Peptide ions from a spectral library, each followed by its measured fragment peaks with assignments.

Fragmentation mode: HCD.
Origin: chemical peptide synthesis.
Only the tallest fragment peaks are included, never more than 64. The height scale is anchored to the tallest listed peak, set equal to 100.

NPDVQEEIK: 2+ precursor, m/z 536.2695
129.103 13 y1-H2O
130.087 12 y1-NH3
147.113 36 y1
167.082 3
184.108 11 a2
185.092 7 int PD-CO
187.108 4
195.077 14 b2-NH3
212.103 19 b2
213.087 16 int PD
228.135 3 int VQ
242.186 3 y2-H2O
258.109 4 int QE
259.092 3 int EE
260.197 41 y2
292.093 9
293.077 27
304.130 3
309.120 4 b3-H2O
310.103 11 b3-NH3
312.155 5 int PDV
322.140 33
327.130 6 b3
367.161 8
371.229 10 y3-H2O
381.177 5
387.151 7 int QEE
389.240 15 y3
409.172 4 b4-NH3
426.198 5 b4
435.714 6
440.214 4 int PDVQ
470.244 7 y8-H2O^2
475.729 4
478.194 12
479.249 100 y8^2
484.241 12
486.220 6 int VQEE
489.233 3
498.239 4
500.277 9 y4-H2O
509.746 4
510.241 6
510.735 3
518.283 36 y4
518.752 11
519.242 73
527.265 8 precursor-H2O^2
527.758 12 precursor-NH3^2
569.257 3 int PDVQE
601.247 5
607.237 6
610.320 3
611.314 3
628.331 8 y5-H2O
629.316 19 y5-NH3
646.341 29 y5
698.300 7 int PDVQEE
736.279 4
745.410 36 y6
778.292 5
860.437 33 y7
870.421 7
957.490 6 y8
Reliability: 99%

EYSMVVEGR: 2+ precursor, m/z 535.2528
120.081 5
129.102 1
136.076 5 imm. Y
143.082 2
147.113 1
175.119 4 y1
177.102 21
191.085 5 int SM-CO
203.122 2 int MV-CO
205.097 7
219.080 7 int SM
231.117 2 int MV
232.140 21 y2
247.108 14
265.118 50 a2
275.103 9 b2-H2O
280.163 2 y5^2
293.113 13 b2
304.140 2
318.148 3 int SMV
319.139 1
334.140 3
344.123 4
345.684 4 y6^2
361.183 36 y3
362.135 31 b3-H2O
380.146 7 b3
380.196 1 y7-H2O^2
389.199 2 y7^2
399.166 18
416.167 1
416.660 1
417.176 26
424.679 1
433.685 2
447.177 1
451.230 4
460.251 100 y4
465.180 2
470.735 1 y8^2
475.165 12
493.175 22 b4-H2O
498.704 2
511.183 2 b4
517.242 2
526.256 2
526.720 4
546.244 2
559.320 74 y5
564.249 5
566.257 9
574.234 2
582.262 1 a5
592.244 12 b5-H2O
610.254 1 b5
690.361 23 y6
695.299 4
752.321 15
759.382 2 y7-H2O
766.439 2
777.393 66 y7
849.339 7
866.365 20
940.460 2 y8
Reliability: 99%